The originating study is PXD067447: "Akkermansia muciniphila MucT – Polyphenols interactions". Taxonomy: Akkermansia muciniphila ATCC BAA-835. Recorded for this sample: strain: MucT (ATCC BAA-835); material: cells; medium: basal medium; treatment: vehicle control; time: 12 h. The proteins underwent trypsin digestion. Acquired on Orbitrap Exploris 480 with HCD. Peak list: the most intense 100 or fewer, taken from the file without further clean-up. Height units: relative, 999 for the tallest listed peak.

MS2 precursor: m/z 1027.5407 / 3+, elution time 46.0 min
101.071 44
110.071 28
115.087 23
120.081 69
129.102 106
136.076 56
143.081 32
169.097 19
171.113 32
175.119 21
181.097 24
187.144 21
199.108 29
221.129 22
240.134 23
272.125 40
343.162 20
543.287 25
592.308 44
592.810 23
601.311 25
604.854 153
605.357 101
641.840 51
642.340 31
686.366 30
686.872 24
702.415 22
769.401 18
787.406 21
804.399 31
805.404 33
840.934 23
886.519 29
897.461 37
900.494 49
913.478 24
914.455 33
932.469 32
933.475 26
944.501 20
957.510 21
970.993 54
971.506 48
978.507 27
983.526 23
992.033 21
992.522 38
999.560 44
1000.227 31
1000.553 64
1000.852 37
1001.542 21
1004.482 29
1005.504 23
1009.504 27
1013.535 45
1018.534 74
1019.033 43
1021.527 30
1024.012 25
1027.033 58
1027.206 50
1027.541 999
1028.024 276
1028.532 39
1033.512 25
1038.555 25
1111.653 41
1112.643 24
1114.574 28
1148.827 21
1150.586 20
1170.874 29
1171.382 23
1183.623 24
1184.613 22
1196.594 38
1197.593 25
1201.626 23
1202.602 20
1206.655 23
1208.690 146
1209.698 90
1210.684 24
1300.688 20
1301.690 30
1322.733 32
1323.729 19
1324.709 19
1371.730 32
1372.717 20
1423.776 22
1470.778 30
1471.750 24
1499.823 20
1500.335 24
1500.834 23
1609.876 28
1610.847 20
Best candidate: RLDGTPFIVDSVAVGETN[Deamidated]PPQAIIESVVR (0.55) / RLDGTPFIVDSVAVGETNPPQAIIESVVR as its M+1 isotope (0.30)
Protein match: Band 7 protein (Amuc_1175, B2URB5)
Location: 190-218
Organism: Akkermansia muciniphila
Peak labels (best match): 101.07 [imm. Q], 120.08 [imm. F], 175.12 [y1], 543.29 [b5], 592.31 [b11-H2O(2+)], 592.81 [b11-H2O(2+) M+1], 601.31 [b11(2+)], 604.85 [y11(2+)], 605.36 [y11(2+) M+1], 641.84 [b12-H2O(2+)], 642.34 [b12-H2O(2+) M+1], 686.37 [b13(2+)], 686.87 [b13(2+) M+1], 702.42 [y6], 769.40 [b7-H2O], 787.41 [b7], 886.52 [y8], 900.49 [b8], 999.56 [b9], 1021.53 [p-H2O(3+)], 1027.54 [p(3+)], 1111.65 [y10], 1114.57 [b10], 1183.62 [b11-H2O], 1201.63 [b11], 1208.69 [y11], 1209.70 [y11 M+1], 1300.69 [b12], 1301.69 [b12 M+1], 1371.73 [b13], 1470.78 [b14], 1610.85 [y15]